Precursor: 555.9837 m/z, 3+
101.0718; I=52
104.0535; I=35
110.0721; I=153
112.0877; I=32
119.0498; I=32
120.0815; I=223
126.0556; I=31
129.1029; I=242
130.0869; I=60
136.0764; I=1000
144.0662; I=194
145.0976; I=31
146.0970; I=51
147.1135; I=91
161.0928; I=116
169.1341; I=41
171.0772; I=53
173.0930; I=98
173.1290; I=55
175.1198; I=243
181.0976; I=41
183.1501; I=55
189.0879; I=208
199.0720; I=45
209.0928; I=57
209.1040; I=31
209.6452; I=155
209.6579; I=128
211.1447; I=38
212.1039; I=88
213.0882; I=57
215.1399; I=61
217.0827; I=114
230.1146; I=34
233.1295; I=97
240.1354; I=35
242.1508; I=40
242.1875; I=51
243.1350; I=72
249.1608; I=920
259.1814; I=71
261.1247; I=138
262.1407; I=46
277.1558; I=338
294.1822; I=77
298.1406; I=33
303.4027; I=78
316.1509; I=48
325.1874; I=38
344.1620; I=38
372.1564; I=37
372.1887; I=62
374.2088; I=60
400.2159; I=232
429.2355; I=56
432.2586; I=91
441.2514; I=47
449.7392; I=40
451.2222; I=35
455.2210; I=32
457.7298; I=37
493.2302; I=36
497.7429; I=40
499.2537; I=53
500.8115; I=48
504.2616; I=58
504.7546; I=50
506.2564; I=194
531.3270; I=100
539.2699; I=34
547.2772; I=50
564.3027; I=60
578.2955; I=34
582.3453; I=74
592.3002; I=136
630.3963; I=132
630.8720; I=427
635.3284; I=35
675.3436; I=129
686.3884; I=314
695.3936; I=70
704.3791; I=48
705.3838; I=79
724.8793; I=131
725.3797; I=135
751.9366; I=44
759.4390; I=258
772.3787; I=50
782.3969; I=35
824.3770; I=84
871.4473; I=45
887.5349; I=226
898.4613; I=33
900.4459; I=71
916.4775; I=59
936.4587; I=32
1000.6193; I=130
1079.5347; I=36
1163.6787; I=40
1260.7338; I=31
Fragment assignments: y1 +R (175.1198); y3 +KE (432.2586); y4 +V (531.3270); y5 +V (630.3963); y6 +E (759.4390); y7 +K (887.5349); y8 +L (1000.6193); y8^2 (500.8115); y9 +Y (1163.6787); y9^2 (582.3453); y10 +P (1260.7338); y10^2 (630.8720); y11^2 +E (695.3936); y12^2 +L (751.9366); b2 +YL (277.1558); y11-H2O^2 (686.3884); a2 (249.1608); int. LE-CO (215.1399); int. PY-CO (233.1295); int. LK (242.1875); int. LE (243.1350); int. PY (261.1247); int. PYL (374.2088); immonium R-NH3 (112.0877); immonium Y (136.0764)
Best hit: YLEPYLKEVVKER
Confidence: near certain, 99%
Formula: C78H124N18O22
Error: +9.3 ppm
Matched intensity: 48%
Source protein: Cytochrome b-c1 complex subunit 7 (UQCR-14, Q9VXI6)
Order not shown by the fragments: K11-E12

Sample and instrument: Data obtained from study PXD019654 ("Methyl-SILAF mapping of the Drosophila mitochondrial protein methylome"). Organism: Drosophila melanogaster. The digestion used trypsin. Ions fragmented via HCD.